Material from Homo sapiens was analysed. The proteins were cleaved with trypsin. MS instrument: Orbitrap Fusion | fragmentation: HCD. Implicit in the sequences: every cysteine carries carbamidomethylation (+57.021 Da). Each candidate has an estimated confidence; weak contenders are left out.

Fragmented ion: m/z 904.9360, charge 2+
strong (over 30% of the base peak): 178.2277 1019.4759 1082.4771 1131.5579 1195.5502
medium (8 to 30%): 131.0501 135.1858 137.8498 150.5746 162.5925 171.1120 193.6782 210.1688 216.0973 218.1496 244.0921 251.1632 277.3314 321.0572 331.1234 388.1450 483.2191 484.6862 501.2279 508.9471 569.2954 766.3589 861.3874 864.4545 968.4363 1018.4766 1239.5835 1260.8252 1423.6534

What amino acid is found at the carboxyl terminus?
Lysine, written K.

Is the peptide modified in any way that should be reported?
Yes. What should be reported: oxidation on W9 and oxidation on M11.

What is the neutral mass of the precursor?
1807.857 Da, the result of (m/z minus 1.00728) times 2.

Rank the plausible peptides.
* LGSQDLLNW[+15.9949]CM[+15.9949]QIAK, probability 0.90

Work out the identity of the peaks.
* 171.11 = b2
* 218.15 = y2
* 331.12 = internal-SQD
* 388.15 = internal-GSQD
* 483.22 = b5-H2O
* 501.23 = b5
* 766.36 = y6
* 968.44 = y7
* 1018.48 = y8-CH4SO
* 1082.48 = y8
* 1131.56 = y9-CH4SO
* 1195.55 = y9
* 1423.65 = y11

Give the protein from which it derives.
Receptor tyrosine-protein kinase erbB-2 (ERBB2, P04626), residues 817 to 831.

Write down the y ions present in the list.
y2, y6, y7, y8, y9 and y11.

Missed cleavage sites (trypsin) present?
No.

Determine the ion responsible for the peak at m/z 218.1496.
Peak at m/z 218.1496, assigned y2: the last 2 residues (AK), charge 1+.